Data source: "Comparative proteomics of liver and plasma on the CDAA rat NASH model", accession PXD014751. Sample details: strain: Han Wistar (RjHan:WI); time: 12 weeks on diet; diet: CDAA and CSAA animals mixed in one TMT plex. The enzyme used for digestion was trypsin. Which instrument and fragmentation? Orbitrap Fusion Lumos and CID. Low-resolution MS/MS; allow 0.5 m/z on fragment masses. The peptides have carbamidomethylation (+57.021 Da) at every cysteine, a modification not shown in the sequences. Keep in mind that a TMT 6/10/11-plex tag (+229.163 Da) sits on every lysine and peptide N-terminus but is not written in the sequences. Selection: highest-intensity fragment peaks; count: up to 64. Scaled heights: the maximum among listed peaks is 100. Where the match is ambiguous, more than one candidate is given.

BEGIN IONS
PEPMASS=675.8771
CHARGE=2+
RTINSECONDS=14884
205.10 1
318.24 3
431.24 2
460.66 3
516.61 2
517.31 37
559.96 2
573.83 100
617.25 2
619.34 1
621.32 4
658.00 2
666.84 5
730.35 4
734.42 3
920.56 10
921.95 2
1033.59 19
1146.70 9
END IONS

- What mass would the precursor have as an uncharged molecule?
  The m/z less the proton mass (1.00728), all multiplied by 2, is 1349.740 Da.

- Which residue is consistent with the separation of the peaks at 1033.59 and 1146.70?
  Subtraction gives 113.11, which matches the residue mass of leucine or isoleucine (L/I) (113.08).

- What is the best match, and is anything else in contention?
  EYVIGELIW 0.99

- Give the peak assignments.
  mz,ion
1033.59,b7
920.56,b6
1146.70,b8
666.84,prec-18^2
730.35,y6
621.32,b3
734.42,b4
318.24,y2
431.24,y3
205.10,y1

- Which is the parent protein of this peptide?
  Beta-glucuronidase (Gusb, P06760), residues 575 to 583.

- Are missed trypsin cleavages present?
  No.